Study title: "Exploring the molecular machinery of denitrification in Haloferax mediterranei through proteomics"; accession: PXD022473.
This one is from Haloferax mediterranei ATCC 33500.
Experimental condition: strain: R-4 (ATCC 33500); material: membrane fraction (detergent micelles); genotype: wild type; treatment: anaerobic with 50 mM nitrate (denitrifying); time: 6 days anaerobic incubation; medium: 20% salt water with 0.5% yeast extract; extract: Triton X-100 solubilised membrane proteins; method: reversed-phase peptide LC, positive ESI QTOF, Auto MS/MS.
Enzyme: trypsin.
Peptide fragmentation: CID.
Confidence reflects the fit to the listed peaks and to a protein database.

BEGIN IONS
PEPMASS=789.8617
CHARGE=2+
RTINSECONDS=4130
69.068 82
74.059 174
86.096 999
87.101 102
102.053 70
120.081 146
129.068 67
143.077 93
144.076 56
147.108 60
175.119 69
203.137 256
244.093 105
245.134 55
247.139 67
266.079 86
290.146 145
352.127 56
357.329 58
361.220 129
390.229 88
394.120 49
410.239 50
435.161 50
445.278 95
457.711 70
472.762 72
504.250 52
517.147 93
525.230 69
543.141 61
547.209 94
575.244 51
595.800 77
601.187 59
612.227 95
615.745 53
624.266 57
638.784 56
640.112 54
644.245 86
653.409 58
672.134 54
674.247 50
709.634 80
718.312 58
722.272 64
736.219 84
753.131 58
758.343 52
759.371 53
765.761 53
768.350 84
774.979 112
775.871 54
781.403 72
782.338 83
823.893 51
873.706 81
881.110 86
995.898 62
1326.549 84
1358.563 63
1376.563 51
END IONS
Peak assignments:
74.059 immonium T
86.096 immonium L/I
87.101 immonium L/I M+1
120.081 immonium F
203.137 y2
290.146 b3
504.250 b5
525.230 internal-FVDY
782.338 b7
1358.563 b12-H2O
1376.563 b12
Assignment: AAFVDYDYSDTQIA
Probability: 0.45